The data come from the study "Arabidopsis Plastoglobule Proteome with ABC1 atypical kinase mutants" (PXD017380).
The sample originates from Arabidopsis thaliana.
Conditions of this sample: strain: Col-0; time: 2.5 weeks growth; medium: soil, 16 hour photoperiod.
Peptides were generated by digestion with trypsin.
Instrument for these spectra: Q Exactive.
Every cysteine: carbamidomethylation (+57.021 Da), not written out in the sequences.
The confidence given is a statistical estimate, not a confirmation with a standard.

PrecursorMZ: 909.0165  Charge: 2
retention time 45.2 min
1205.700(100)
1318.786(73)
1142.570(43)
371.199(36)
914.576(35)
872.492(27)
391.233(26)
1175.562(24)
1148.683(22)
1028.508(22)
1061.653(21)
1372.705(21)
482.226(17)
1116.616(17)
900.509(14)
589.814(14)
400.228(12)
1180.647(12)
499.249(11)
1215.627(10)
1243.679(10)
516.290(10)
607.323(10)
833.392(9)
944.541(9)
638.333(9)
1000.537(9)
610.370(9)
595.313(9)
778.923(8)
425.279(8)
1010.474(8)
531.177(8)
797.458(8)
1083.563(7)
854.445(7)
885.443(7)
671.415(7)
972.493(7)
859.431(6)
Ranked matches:
* QELQLGSFPTILVFPK, probable, 90%
Precursor mass error: +2.7 ppm | Cleavages seen: 7 of 15 | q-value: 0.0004 | Measured neutral mass: 1816.018 Da
Marked peaks:
371.199  b3
391.233  y3
425.279  int(PTIL)
482.226  b4-NH3
499.249  b4
595.313  b5-NH3
671.415  int(PTILVF)
885.443  b8-H2O
900.509  prec-NH3^2+
914.576  y8
1061.653  y9
1083.563  b10-H2O
1148.683  y10
1205.700  y11
1318.786  y12